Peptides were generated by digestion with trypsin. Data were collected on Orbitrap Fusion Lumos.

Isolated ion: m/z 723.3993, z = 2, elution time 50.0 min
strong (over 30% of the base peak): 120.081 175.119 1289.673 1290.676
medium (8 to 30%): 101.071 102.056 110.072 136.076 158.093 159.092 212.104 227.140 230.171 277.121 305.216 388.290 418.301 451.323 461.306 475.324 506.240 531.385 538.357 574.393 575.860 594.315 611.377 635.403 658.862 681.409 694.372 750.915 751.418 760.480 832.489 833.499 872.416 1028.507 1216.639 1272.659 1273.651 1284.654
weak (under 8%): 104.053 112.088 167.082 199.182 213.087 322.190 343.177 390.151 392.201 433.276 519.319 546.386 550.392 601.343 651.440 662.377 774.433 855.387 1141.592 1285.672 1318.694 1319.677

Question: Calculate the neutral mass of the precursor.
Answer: 1444.784 Da; that is (m/z − 1.00728) times 2.

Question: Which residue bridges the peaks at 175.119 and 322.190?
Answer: For a gap of 147.071, the match is phenylalanine (F), with residue mass 147.068.

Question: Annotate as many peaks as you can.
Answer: {"y1": 175.119, "y2": 322.190, "y6": 872.416, "y8": 1028.507, "b1": 418.301, "b2": 475.324, "b3": 574.393, "b4": 760.480, "y1-NH3": 158.093, "y3-NH3": 392.201, "y4-NH3": 506.240, "y6-NH3": 855.387, "int. GVW": 343.177, "imm(R-NH3)": 112.088, "imm(F)": 120.081, "imm(Y)": 136.076, "imm(W)": 159.092, "intact tag": 305.216}

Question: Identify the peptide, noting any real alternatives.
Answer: {"(tmtpro)-LGVWYNSFR": "99%"}

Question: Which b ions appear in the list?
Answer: b1, b2, b3 and b4.

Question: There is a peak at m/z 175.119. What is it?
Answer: m/z 175.119 = y1; the last residue (R), charge 1+.

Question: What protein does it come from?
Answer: Peroxiredoxin-like 2A (Prxl2a, Q9CYH2), residues 145 to 153.

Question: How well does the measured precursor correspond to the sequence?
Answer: Referenced to the computed m/z of 723.3967, the error is +3.6 ppm.